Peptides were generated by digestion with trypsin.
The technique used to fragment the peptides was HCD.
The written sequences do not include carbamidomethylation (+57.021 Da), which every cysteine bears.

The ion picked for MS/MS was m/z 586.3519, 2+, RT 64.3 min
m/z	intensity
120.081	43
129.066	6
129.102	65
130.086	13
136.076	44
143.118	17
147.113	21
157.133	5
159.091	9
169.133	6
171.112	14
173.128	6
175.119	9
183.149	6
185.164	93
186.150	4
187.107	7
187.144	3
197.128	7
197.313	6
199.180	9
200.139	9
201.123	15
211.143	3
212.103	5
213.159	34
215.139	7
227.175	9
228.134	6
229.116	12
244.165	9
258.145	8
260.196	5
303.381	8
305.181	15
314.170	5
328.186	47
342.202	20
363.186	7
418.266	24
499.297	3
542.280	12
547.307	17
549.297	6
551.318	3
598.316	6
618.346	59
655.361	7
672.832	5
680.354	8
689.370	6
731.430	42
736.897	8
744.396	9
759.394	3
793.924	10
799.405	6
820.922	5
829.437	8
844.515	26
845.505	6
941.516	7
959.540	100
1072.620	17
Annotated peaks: 129.10 -> y1-H2O; 130.09 -> y1-NH3; 143.12 -> int(IG-CO); 147.11 -> y1; 171.11 -> int(IG); 185.16 -> a2; 199.18 -> int(LL-CO); 201.12 -> int(LD-CO); 213.16 -> b2; 227.18 -> int(LL); 229.12 -> int(LD); 305.18 -> y3; 314.17 -> int(LAE); 328.19 -> b3; 342.20 -> int(LDL); 418.27 -> y4; 547.31 -> y5; 618.35 -> y6; 731.43 -> y7; 844.52 -> y8; 959.54 -> y9; 1072.62 -> y10
Putative peptide: VLDLLAEIGTK
P(correct): 0.99
Runners-up: none in contention
Modified residues: none
Chemical formula: C53H94N12O17
Intensity explained: 66%
Bond coverage: 9 of 10
Measured neutral mass: 1170.689 Da